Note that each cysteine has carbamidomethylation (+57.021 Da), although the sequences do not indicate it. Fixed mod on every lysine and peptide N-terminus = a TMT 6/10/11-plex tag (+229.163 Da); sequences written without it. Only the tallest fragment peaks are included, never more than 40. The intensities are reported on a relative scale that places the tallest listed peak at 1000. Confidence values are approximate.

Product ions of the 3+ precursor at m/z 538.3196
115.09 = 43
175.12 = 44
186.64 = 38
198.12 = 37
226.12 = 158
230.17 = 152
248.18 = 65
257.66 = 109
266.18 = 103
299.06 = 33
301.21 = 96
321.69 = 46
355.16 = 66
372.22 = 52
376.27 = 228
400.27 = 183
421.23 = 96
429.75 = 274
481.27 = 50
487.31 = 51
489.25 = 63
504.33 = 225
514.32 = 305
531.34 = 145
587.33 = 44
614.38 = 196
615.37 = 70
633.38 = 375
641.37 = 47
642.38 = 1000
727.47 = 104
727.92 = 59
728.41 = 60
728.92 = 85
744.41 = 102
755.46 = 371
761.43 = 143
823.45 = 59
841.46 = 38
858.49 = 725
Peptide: AVNQLPQEQK 99%
Mods: only the fixed ones
Elemental formula: C65[13C]8H123N17[15N]2O21
Error: +1.2 ppm
Explained intensity: 81%
Bond coverage: 9 of 9
Protein: RNA recognition motif-containing protein (CTHT_0069940, G0SHG5)
Location: 339-348
Species: Chaetomium thermophilum
Labelled peaks: 376.27 -> y1; 504.33 -> y2; 633.38 -> y3; 761.43 -> y4; 858.49 -> y5; 429.75 -> y5^2; 301.21 -> b1; 400.27 -> b2; 514.32 -> b3; 642.38 -> b4; 755.46 -> b5; 487.31 -> y2-NH3; 744.41 -> y4-NH3; 372.22 -> y4-H2O^2; 841.46 -> y5-NH3; 421.23 -> y5-NH3^2; 614.38 -> a4; 727.47 -> a5; 198.12 -> internal PQ-CO; 226.12 -> internal PQ; 355.16 -> internal PQE; 230.17 -> intact tag

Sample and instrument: This sample is of Thermochaetoides thermophila origin. Experimental condition: strain: CGMCC 3.17990; material: mycelium; medium: CCM medium; time: 3 days growth; temperature: 30, 50 and 55 °C mixed in one TMT set; fraction: 18. Enzymatic digestion was performed using trypsin. Mass spectrometer Q Exactive Plus, fragmentation HCD.